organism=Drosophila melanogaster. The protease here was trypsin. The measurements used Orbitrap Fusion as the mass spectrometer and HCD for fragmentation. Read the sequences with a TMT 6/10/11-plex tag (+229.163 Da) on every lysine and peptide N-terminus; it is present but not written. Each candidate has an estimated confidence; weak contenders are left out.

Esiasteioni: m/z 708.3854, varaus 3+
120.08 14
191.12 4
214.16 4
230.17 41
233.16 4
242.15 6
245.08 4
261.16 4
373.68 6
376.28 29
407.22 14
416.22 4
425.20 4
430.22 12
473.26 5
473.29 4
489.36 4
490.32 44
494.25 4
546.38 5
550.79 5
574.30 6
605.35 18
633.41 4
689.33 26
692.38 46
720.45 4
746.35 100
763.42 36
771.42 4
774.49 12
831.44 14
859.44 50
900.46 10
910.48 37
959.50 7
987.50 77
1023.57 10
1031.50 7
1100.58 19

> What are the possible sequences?
ENTDGIQIIFASDNK
Probability: 0.99

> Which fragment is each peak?
746.35,b5
987.50,b7
859.44,b6
692.38,y4
490.32,y2
230.17,cleaved tag
910.48,y6
763.42,y5
376.28,y1
689.33,b4
1100.58,b8
605.35,y3
831.44,a6
120.08,F immonium
1023.57,y7
959.50,a7
242.15,IQ internal
574.30,b3
473.26,b2
233.16,IF-CO internal
214.16,IQ-CO internal
473.29,y2-NH3
261.16,IF internal